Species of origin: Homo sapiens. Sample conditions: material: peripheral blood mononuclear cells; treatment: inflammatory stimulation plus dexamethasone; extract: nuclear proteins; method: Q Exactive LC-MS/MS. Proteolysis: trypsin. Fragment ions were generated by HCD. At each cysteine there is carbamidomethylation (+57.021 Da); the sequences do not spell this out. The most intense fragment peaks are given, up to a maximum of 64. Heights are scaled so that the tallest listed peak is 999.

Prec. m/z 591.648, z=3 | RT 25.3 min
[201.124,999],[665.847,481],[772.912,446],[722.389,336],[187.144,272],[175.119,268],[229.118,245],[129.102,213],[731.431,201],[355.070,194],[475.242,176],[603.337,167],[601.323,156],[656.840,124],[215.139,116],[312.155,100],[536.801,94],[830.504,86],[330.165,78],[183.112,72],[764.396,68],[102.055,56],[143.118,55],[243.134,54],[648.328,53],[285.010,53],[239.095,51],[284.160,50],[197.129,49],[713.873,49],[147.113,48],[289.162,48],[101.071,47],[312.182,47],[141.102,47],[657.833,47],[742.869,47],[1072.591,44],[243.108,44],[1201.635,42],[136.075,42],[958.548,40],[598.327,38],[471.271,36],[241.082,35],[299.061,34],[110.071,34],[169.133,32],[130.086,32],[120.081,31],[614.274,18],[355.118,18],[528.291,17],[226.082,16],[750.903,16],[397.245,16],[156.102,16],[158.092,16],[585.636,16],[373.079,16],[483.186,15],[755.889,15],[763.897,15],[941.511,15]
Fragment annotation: 101.071 [Imm-Q]; 102.055 [Imm-E]; 110.071 [Imm-H]; 136.075 [Imm-Y]; 158.092 [y1-17]; 175.119 [y1]; 187.144 [int(LT-28)]; 197.129 [int(LT-18)]; 201.124 [a2]; 215.139 [int(LT)]; 229.118 [b2]; 243.108 [int(NQ)]; 243.134 [int(LE)]; 312.155 [b3-18]; 312.182 [y2]; 330.165 [b3]; 471.271 [y7-17(2+)]; 475.242 [y3]; 528.291 [y8-17(2+)]; 536.801 [y8(2+)]; 585.636 [prec-18(3+)]; 601.323 [y9(2+)]; 603.337 [y4]; 656.840 [y10-18(2+)]; 665.847 [y10(2+)]; 713.873 [y11-17(2+)]; 722.389 [y11(2+)]; 731.431 [y5]; 763.897 [y12-18(2+)]; 764.396 [y12-17(2+)]; 772.912 [y12(2+)]; 830.504 [y6]; 958.548 [y7]; 1072.591 [y8]; 1201.635 [y9]
Possible sequences:
#1 DLTLEENQVKKYHR [99%]
Molecular formula: C77H125N23O25
Calculated monoisotopic mass: 1771.9217 Da
Bonds covered: 12 of 13
Protein: Structural maintenance of chromosomes protein 1A (SMC1A, Q14683)
Location: 364-377